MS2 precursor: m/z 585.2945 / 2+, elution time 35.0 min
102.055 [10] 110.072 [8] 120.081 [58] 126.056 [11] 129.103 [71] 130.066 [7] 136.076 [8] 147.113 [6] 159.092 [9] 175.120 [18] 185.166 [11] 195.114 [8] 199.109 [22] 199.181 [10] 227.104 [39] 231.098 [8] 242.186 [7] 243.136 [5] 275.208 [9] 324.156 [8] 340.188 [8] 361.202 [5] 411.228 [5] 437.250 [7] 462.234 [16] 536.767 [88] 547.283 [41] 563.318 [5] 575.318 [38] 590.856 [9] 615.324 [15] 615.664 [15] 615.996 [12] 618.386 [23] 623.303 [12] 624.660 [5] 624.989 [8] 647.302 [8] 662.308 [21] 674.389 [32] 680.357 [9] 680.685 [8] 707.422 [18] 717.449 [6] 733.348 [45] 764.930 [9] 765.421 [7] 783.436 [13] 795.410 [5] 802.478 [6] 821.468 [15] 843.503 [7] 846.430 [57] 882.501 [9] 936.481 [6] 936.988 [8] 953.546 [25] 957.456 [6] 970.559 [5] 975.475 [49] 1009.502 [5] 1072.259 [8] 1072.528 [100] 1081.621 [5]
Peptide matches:
1. PPEIADWWR [high, 99%]
Modifications: none; Calculated monoisotopic mass: 1168.5665 Da; Mass error: +6.8 ppm; Bonds covered: 8 of 8; Observed mass: 1168.574 Da
Labelled peaks:
175.120	y1
361.202	y2
547.283	y3
662.308	y4
733.348	y5
846.430	y6
975.475	y7
1072.528	y8
536.767	y8++
195.114	b2
324.156	b3
623.303	b6
957.456	y7-H2O
199.109	PE-CO internal
227.104	PE internal
243.136	EI internal
340.188	PEI internal
411.228	PEIA internal
102.055	immonium E
159.092	immonium W

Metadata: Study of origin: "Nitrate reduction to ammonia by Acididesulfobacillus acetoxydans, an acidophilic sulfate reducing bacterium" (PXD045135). Biological source: Acididesulfobacillus acetoxydans. The sample: strain: DSM 29876; material: cells; medium: anoxic basal medium with glycerol and yeast extract; time: mid-exponential phase; treatment: nitrate as electron acceptor (20 mM nitrate). The proteins were cleaved with trypsin. Spectra were recorded on Orbitrap Exploris 480 using HCD fragmentation.